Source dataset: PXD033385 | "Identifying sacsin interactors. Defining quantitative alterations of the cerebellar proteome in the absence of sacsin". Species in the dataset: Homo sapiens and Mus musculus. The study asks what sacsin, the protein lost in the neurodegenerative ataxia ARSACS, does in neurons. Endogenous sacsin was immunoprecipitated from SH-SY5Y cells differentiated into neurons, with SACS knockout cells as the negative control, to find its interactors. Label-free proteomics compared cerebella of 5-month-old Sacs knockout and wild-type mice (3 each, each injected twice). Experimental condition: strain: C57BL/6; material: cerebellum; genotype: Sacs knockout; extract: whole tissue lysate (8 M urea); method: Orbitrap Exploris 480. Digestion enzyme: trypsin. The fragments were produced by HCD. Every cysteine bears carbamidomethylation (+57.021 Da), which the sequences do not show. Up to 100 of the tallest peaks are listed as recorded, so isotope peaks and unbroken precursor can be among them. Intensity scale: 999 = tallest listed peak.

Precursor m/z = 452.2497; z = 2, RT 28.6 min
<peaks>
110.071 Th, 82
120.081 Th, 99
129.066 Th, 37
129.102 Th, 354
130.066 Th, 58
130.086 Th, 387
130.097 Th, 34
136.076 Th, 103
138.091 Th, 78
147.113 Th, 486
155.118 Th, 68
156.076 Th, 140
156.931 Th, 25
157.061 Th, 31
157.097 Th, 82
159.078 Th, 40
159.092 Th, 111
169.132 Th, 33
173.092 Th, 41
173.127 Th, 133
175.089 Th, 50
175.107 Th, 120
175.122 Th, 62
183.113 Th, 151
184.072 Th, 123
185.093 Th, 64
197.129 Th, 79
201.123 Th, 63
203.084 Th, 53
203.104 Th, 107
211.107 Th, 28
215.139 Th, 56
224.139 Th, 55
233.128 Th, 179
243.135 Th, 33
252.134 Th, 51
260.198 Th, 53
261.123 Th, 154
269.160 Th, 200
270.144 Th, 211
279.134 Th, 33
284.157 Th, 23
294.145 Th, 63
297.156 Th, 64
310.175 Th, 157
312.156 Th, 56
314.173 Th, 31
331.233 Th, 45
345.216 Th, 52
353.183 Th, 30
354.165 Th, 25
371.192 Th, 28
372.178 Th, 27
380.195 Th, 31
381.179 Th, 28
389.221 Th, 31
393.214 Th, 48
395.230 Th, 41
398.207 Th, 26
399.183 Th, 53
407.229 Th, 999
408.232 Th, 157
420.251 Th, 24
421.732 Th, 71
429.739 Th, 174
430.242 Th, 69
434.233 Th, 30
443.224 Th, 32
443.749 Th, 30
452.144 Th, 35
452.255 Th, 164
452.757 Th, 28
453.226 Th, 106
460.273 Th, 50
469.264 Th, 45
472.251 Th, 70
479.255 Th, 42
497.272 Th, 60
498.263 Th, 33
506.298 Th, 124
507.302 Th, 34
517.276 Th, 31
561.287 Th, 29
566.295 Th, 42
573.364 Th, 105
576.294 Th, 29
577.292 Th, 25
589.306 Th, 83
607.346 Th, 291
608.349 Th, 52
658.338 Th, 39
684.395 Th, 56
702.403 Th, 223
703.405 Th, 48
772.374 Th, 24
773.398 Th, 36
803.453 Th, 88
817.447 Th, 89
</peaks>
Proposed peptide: NS[Dehydrated]ITVPYK, fairly confident, 85%; alternatively something else, doubtful, 15%
Mods: dehydration on S2
Formula: C42H66N10O12
Monoisotopic mass: 902.4862 Da
Error: -1.5 ppm
Explained intensity: 54%
Cleavages seen: 7 of 7
Stretches of unproven order: none
Fragment ions:
| m/z | ion |
|---|---|
| 129.102 | y1-H2O |
| 130.086 | y1-NH3 |
| 136.076 | imm. Y |
| 147.113 | y1 |
| 155.118 | internal S[Dehydrated]I-CO |
| 156.076 | a2 |
| 169.132 | internal VP-CO |
| 173.127 | internal TV-CO |
| 183.113 | internal S[Dehydrated]I |
| 184.072 | b2 |
| 197.129 | internal VP |
| 201.123 | internal TV |
| 215.139 | internal IT |
| 233.128 | internal PY-CO |
| 261.123 | internal PY |
| 269.160 | a3 |
| 297.156 | b3 |
| 310.175 | y2 |
| 380.195 | b4-H2O |
| 381.179 | b4-NH3 |
| 389.221 | y3-H2O |
| 395.230 | y7 2+ |
| 398.207 | b4 |
| 407.229 | y3 |
| 408.232 | y3 iso1 |
| 497.272 | b5 |
| 506.298 | y4 |
| 507.302 | y4 iso1 |
| 607.346 | y5 |
| 608.349 | y5 iso1 |